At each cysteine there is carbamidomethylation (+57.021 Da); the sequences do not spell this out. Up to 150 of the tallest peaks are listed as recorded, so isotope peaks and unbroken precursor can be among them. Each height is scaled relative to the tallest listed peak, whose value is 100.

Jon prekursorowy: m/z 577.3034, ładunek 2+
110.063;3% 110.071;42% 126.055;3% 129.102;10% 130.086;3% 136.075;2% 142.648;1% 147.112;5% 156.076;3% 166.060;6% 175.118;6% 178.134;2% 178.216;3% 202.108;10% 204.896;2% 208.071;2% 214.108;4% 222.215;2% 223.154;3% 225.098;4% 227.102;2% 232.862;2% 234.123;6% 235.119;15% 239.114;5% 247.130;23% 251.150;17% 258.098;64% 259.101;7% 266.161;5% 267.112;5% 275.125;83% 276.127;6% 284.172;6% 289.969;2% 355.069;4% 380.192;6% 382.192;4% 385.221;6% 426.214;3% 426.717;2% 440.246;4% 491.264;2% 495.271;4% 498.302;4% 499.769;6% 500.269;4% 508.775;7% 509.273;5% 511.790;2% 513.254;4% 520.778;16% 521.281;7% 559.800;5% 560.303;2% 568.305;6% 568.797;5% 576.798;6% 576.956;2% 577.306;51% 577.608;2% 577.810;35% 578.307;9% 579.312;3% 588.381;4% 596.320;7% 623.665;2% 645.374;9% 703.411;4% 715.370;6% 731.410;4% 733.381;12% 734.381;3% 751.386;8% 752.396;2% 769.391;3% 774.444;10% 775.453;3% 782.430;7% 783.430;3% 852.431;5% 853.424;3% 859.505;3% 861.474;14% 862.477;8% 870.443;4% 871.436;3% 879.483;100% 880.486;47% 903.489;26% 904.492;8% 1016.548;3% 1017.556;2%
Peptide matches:
#1 HHPHFLTHK 99%
Calculated mass: 1152.5941 Da | Share of listed intensity explained: 66% | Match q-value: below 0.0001 | Protein: Unconventional myosin-Ic (MYO1C, O00159) | Position in protein: 519-527 | Order taken from the database: none
Peaks accounted for:
110.071,immonium H
129.102,y1-18
130.086,y1-17
147.112,y1
235.119,int(HP)
239.114,int(TH)
247.130,a2
266.161,y2-18
275.125,b2
276.127,b2 M+1
284.172,y2
385.221,y3
440.246,y7^2+
495.271,int(PHFL)
498.302,y4
499.769,y8-18^2+
500.269,y8-18^2+ M+1
508.775,y8^2+
509.273,y8^2+ M+1
568.305,p-18^2+
568.797,p-17^2+
577.306,p^2+
577.810,p^2+ M+1
578.307,p^2+ M+2
596.320,int(PHFLT)
645.374,y5
733.381,int(PHFLTH)
734.381,int(PHFLTH) M+1
751.386,b6-18
752.396,b6-18 M+1
769.391,b6
782.430,y6
783.430,y6 M+1
852.431,b7-18
861.474,y7-18
862.477,y7-18 M+1
870.443,b7
879.483,y7
880.486,y7 M+1
1016.548,y8
1017.556,y8 M+1

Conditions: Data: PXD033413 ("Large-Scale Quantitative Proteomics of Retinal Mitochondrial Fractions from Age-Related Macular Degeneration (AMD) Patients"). Sample organism: Homo sapiens. The sample: material: retinal pigment epithelium, organelle-enriched fraction; clinical group: early AMD (Minnesota Grading System stage 2). Digestion of the proteins employed trypsin. The data come from Orbitrap Fusion Lumos.